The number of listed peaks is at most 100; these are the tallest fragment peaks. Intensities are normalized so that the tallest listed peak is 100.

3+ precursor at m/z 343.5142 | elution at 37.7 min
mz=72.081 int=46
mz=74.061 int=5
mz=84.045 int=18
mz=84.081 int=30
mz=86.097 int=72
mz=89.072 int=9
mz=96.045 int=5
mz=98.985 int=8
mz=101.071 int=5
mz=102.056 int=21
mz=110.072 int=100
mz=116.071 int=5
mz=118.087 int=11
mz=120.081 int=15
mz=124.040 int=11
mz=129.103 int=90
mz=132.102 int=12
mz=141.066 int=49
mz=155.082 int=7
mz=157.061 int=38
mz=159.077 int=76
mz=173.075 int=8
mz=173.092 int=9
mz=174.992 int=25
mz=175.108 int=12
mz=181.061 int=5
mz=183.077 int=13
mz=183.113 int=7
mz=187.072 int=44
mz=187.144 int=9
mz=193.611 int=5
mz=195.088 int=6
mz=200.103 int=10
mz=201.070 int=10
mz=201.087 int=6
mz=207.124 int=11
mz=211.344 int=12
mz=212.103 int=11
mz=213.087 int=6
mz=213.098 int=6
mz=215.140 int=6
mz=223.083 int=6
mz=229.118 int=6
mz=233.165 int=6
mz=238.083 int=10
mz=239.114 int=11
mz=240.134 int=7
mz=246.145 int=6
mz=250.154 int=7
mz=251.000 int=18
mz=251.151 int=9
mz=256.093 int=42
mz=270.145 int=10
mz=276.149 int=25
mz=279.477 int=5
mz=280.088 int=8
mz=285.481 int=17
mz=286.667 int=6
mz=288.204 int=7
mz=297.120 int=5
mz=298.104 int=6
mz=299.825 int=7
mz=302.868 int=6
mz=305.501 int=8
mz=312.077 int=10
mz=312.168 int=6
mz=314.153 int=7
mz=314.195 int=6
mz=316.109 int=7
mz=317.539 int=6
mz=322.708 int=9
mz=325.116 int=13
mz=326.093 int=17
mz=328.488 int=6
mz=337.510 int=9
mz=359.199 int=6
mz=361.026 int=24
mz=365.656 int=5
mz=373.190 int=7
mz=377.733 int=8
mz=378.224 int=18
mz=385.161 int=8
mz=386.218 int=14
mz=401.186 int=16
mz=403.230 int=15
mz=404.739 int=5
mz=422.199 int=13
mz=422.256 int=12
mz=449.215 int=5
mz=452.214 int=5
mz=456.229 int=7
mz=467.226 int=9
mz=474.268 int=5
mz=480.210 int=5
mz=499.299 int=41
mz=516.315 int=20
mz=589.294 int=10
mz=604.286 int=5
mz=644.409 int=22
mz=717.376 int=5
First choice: HTLDHLHGV
Reliability: secure
Modified residues: none
Chemical formula: C45H69N15O13
Monoisotopic mass: 1027.5199 Da
Error: +0.8 ppm
Source protein: Tetratricopeptide repeat protein 17 (TTC17, Q96AE7)
Position in protein: 958-966
Organism: Homo sapiens
Annotation:
- 118.087: y1
- 175.108: y2
- 312.168: y3
- 239.114: b2
- 467.226: b4
- 604.286: b5
- 717.376: b6
- 456.229: b8++
- 449.215: b4-H2O
- 337.510: precursor-H2O+++
- 72.081: imm V
- 74.061: imm T
- 86.097: imm L/I
- 110.072: imm H

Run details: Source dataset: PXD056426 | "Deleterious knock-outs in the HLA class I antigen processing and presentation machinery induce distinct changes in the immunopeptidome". Organism: Homo sapiens. The sample: strain: HAP1; material: cultured cells; extract: HLA class I immunopeptides (W6/32 immunoprecipitation). Prep note: protease digestion skipped. MS instrument: Q Exactive HF | fragmentation: HCD.